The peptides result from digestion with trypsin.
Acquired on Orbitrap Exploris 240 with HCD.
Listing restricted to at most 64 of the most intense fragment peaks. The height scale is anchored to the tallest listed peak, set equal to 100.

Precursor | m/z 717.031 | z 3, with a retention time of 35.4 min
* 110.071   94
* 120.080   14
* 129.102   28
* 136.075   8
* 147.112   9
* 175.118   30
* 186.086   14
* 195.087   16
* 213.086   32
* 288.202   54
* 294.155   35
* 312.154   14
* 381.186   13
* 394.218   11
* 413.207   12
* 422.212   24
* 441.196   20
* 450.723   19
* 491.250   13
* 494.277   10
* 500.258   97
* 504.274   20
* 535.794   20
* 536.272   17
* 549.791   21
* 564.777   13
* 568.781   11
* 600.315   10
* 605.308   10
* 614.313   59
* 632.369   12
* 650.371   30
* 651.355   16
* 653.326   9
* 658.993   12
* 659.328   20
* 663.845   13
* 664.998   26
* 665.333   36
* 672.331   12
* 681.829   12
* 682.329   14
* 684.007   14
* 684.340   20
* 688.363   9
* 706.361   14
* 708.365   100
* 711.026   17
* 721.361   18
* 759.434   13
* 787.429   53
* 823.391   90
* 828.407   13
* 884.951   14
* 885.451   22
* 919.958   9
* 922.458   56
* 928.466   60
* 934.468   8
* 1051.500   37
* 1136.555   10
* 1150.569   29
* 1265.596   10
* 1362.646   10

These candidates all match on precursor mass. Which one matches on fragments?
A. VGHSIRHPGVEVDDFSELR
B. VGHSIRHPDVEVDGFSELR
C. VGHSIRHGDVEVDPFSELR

VGHSIRHPDVEVDGFSELR, listed as B.

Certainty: secure, 99%
Fragment matches: 110.071 -> H immonium; 120.080 -> F immonium; 129.102 -> a2; 175.118 -> y1; 195.087 -> int(GH); 213.086 -> int(PD); 288.202 -> y2; 294.155 -> b3; 312.154 -> int(PDV); 381.186 -> b4; 394.218 -> b7++; 441.196 -> int(PDVE); 491.250 -> b9-H2O++; 500.258 -> b9++; 504.274 -> y4; 549.791 -> b10++; 605.308 -> b11-H2O++; 614.313 -> b11++; 650.371 -> b6; 663.845 -> b12++; 664.998 -> y17+++; 665.333 -> y17+++ iso1; 681.829 -> y12++; 682.329 -> y12++ iso1; 684.007 -> y18+++; 684.340 -> y18+++ iso1; 708.365 -> y6; 711.026 -> parent-H2O+++; 721.361 -> b13++; 759.434 -> a7; 787.429 -> b7; 823.391 -> y7; 828.407 -> y14++; 884.951 -> y15++; 885.451 -> y15++ iso1; 919.958 -> y16-NH3++; 922.458 -> y8; 928.466 -> y16++; 1051.500 -> y9; 1150.569 -> y10; 1265.596 -> y11; 1362.646 -> y12